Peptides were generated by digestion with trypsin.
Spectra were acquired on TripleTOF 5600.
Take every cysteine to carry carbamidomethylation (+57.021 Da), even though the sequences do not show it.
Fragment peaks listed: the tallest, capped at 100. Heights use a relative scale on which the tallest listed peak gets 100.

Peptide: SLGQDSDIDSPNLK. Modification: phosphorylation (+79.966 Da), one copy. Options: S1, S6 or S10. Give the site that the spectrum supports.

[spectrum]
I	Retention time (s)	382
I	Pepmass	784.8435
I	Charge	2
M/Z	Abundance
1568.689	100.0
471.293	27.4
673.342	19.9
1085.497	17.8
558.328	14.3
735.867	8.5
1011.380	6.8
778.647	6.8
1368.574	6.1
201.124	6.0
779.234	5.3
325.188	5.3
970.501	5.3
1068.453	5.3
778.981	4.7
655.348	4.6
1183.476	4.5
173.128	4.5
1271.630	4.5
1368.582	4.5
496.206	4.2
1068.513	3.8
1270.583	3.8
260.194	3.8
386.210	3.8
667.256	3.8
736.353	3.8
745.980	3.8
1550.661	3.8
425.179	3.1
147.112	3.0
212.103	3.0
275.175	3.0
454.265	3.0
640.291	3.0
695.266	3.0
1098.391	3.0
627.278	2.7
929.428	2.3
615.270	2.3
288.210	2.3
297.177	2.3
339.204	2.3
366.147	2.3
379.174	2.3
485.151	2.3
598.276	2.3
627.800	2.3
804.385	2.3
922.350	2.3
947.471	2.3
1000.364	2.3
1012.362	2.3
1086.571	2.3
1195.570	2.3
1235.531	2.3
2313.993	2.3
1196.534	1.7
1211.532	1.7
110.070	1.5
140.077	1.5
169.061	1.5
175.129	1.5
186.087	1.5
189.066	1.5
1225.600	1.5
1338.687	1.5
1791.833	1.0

The modified residue is S6: SLGQDS[Phospho]DIDSPNLK. Checked against y5 at 558.328, y6 at 673.342 and b9 at 1011.380: S6 fits, no fit for S10. The modification must be on S6, not on S1, to fit b2 at 201.124, y9 at 1068.453 and y12 at 1368.574.

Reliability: 99%
Peak identities: {"y1": 147.112, "y2": 260.194, "y4": 471.293, "y5": 558.328, "y6": 673.342, "y9": 1068.453, "y10": 1183.476, "y12": 1368.574, "b2": 201.124, "b4": 386.210, "b9": 1011.380, "b10": 1098.391, "y4-NH3": 454.265, "y6-H2O": 655.348, "y9-H3PO4": 970.501, "y10-H3PO4": 1085.497, "y12-H3PO4": 1270.583, "b12-H3PO4": 1211.532, "a2": 173.128, "precursor-H3PO4²⁺": 735.867, "precursor": 1568.689, "PNL internal": 325.188}